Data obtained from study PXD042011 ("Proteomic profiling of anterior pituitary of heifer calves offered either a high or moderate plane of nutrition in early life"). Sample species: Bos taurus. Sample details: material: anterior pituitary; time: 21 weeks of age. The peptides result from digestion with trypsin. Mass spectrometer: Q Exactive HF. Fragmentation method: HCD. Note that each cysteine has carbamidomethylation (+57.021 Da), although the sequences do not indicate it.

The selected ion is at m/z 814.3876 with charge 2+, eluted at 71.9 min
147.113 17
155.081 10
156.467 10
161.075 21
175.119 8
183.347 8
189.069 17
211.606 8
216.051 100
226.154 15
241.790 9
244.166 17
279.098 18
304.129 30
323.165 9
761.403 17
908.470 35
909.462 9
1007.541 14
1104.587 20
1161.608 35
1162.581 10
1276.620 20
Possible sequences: {"GMYDGPVFDLTSTPK": "99%"}
Mods: none | Chemical formula: C73H110N16O24S | Theoretical neutral mass: 1626.7600 Da | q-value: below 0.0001 | Residues whose order the peaks leave open: G1-M2, Y3-D4, D9-T13
Explained peaks:
y1 +K: 147.113
y2 +P: 244.166
y7: 761.403
y8 +F: 908.470
y9 +V: 1007.541
y10 +P: 1104.587
y11 +G: 1161.608
b2 +GM: 189.069
y2-H2O: 226.154
a2: 161.075
internal-GP: 155.081
internal-YD: 279.098